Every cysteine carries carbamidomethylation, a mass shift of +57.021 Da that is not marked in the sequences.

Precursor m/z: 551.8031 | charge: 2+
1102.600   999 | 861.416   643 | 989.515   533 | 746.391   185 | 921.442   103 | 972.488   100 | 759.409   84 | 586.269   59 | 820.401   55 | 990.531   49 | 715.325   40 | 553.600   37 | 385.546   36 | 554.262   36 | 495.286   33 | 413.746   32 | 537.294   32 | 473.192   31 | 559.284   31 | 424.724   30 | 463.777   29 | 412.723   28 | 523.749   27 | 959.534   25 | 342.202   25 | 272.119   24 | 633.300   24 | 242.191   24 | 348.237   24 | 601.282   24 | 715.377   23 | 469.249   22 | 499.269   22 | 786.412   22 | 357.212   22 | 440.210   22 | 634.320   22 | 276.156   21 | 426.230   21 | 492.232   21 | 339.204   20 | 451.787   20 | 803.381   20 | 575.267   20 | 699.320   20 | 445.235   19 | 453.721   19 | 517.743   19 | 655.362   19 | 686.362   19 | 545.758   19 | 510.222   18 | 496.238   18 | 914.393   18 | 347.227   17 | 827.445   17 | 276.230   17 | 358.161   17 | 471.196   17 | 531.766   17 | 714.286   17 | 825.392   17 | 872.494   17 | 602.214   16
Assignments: {"y2": 276.156, "y5": 633.300, "y6": 746.391, "y7": 861.416, "y8": 989.515, "b3": 357.212, "b7": 827.445, "y8-NH3": 972.488, "b3-H2O": 339.204, "precursor": 1102.600, "DLE internal": 358.161}
Interpretation: IKDLEDIEK 98%
Mods: none
Chemical formula: C48H83N11O18
Calculated monoisotopic mass: 1101.5918 Da
Explained intensity: 64%
Cleavages seen: 5 of 8
Species: Caulobacter vibrioides
Measured neutral mass: 1101.592 Da
Order not shown by the fragments: E5-I7, E8-K9

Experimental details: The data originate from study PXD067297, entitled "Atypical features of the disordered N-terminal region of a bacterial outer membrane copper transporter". The sample was prepared from Caulobacter vibrioides NA1000. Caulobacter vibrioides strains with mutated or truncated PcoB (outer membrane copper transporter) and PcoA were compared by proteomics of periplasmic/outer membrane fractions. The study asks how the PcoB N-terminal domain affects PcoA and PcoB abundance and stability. Sample details: strain: NA1000; medium: PYE. Proteins were digested with trypsin. Spectrometer: timsTOF Pro.